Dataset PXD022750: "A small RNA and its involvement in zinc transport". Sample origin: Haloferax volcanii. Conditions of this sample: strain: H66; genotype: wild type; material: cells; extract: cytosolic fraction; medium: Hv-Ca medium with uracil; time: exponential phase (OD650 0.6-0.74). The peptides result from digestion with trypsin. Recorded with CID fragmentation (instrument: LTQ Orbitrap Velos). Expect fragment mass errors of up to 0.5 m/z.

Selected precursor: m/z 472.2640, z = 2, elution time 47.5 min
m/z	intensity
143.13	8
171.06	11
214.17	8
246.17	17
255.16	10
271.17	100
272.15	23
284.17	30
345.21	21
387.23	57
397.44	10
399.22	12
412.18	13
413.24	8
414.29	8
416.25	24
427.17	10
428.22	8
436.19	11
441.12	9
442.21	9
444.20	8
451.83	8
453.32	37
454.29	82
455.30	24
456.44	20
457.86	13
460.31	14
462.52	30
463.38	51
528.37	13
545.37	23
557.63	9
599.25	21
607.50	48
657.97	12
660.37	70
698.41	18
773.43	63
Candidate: GLLDEAVAR, 99%
Calculated mass: 942.5134 Da; Precursor error: +0.0 ppm; Matched intensity: 45%; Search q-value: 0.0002; Stretches of unproven order: G1-L2, A8-R9
Peak annotations: y2 246.17, y3 345.21, y4 416.25, y5 545.37, y6 660.37, y7 773.43, y7^2 387.23, b2 171.06, b3 284.17, b4 399.22, b5 528.37, b6 599.25, b7 698.41, a2 143.13, precursor-18^2 463.38